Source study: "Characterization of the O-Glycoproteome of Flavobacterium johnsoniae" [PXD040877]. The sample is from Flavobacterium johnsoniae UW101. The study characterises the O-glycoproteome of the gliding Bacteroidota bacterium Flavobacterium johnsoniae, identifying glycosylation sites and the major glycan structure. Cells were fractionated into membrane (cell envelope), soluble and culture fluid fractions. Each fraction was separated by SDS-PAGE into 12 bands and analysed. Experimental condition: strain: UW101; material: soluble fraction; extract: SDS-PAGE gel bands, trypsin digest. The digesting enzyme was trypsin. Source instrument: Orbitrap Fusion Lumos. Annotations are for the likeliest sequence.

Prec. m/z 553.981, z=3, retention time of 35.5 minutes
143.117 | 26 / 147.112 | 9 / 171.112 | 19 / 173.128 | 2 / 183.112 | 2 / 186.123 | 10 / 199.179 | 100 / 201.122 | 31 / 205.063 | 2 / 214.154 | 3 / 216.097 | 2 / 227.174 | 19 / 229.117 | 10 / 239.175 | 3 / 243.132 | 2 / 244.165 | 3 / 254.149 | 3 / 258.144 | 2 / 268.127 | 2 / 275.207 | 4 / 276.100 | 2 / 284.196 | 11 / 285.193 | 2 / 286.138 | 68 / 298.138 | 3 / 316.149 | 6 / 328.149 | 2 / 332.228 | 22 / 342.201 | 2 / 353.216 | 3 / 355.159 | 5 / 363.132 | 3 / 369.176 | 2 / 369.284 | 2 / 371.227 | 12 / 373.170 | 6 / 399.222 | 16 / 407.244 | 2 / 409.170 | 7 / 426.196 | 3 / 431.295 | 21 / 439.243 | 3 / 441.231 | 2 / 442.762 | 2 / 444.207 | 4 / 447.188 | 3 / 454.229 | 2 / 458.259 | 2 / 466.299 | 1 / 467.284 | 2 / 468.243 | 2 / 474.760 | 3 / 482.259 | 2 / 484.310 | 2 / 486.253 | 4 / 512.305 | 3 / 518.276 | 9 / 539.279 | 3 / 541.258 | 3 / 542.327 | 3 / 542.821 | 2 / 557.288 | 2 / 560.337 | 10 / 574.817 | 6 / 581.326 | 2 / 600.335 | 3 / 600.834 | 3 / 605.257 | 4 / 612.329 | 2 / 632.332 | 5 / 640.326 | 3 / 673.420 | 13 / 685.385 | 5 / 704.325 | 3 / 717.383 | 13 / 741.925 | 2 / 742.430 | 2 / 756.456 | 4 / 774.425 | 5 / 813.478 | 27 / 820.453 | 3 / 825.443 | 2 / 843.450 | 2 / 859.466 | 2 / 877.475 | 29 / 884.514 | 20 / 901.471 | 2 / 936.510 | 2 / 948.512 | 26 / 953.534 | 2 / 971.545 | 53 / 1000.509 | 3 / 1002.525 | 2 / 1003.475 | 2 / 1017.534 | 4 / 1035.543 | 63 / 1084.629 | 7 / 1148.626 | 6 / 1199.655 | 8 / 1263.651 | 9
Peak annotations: 147.112 (y1+ +K), 275.207 (y2+ +K), 332.228 (y3+ +G), 431.295 (y4+ +V), 560.337 (y5+ +E), 673.420 (y6+ +L), 820.453 (y7+ +M(+15.99)), 877.475 (y8+ +G), 439.243 (y8++), 948.512 (y9+ +A), 474.760 (y9++), 1035.543 (y10+ +S), 518.276 (y10++), 1148.626 (y11+ +I), 574.817 (y11++), 1263.651 (y12+ +D), 632.332 (y12++), 717.383 (y14++ +GL), 227.174 (b2+ +II), 284.196 (b3+ +G), 512.305 (b5+ +LD), 542.327 (y5-H2O+), 756.456 (y7-CH4SO+), 813.478 (y8-CH4SO+), 859.466 (y8-H2O+), 407.244 (y8-CH4SO++), 884.514 (y9-CH4SO+), 442.762 (y9-CH4SO++), 971.545 (y10-CH4SO+), 1017.534 (y10-H2O+), 1084.629 (y11-CH4SO+), 542.821 (y11-CH4SO++), 1199.655 (y12-CH4SO+), 600.335 (y12-CH4SO++), 685.385 (y14-CH4SO++), 199.179 (a2+), 484.310 (a5+), 143.117 (internal IG-CO), 171.112 (internal IG), 173.128 (internal IS-CO), 183.112 (internal IS-H2O), 186.123 (internal GK), 201.122 (internal IS), 205.063 (internal GM(+15.99)), 216.097 (internal SAG), 229.117 (internal LD), 243.132 (internal LE), 276.100 (internal AGM(+15.99)), 285.193 (internal VGK), 286.138 (internal GLD), 298.138 (internal DIS-H2O), 316.149 (internal DIS), 342.201 (internal LDI), 363.132 (internal SAGM(+15.99)), 399.222 (internal IGLD), 447.188 (internal GM(+15.99)LE), 600.834 (y12-CH4SO++ iso1)
Top hit: IIGLDISAGM(+15.99)LEVGKK
Estimated confidence: 99%
Elemental formula: C73H130N18O23S | Theoretical neutral mass: 1658.9277 Da | Protein match: Demethylmenaquinone methyltransferase (menG, A5FJX1) | Protein's organism: Flavobacterium johnsoniae | Measured neutral mass: 1658.921 Da